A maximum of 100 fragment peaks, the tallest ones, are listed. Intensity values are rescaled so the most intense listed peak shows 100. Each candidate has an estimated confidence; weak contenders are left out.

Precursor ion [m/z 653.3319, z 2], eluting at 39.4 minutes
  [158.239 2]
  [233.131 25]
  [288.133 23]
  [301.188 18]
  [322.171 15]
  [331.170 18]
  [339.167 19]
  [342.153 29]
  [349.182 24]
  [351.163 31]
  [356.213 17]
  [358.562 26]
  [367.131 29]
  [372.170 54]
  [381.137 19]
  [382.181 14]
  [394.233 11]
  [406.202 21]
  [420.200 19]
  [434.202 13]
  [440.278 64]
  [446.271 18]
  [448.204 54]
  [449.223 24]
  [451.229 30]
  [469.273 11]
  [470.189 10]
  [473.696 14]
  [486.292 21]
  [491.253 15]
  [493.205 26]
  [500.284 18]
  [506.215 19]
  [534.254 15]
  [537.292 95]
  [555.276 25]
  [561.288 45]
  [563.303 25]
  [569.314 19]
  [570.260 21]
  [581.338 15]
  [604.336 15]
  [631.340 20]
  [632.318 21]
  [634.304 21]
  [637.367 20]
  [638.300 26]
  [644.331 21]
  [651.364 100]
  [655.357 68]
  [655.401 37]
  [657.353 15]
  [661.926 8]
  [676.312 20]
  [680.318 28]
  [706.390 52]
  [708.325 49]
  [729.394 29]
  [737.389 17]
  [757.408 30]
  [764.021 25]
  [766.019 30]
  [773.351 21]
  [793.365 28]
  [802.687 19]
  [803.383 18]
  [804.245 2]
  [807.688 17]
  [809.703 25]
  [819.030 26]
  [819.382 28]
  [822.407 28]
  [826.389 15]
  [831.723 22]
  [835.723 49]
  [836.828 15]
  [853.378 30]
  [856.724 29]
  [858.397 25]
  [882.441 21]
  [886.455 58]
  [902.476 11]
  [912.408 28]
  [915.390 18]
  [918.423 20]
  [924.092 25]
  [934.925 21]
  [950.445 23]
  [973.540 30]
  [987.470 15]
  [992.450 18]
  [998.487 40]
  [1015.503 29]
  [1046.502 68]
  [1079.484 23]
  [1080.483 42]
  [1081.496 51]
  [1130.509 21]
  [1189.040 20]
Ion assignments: {"448.204": "y4", "561.288": "y5", "708.325": "y6", "950.445": "y8", "1079.484": "y9", "356.213": "b3", "757.408": "y7-CH4SO", "803.383": "y7-H2O", "886.455": "y8-CH4SO", "644.331": "prec-H2O^2"}
Suggested sequence: LIEEIM(ox)IGEDK, probability 90%
Mods: oxidation on M6
Monoisotopic mass: 1304.6534 Da
Mass error: -3.2 ppm
Cleavages seen: 5 of 10
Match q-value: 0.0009
Protein's organism: Arabidopsis thaliana
Neutral mass: 1304.649 Da

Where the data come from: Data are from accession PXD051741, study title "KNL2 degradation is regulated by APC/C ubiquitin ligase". The biological source of the sample is Arabidopsis thaliana. The proteins underwent trypsin digestion. The instrument in this experiment was maXis.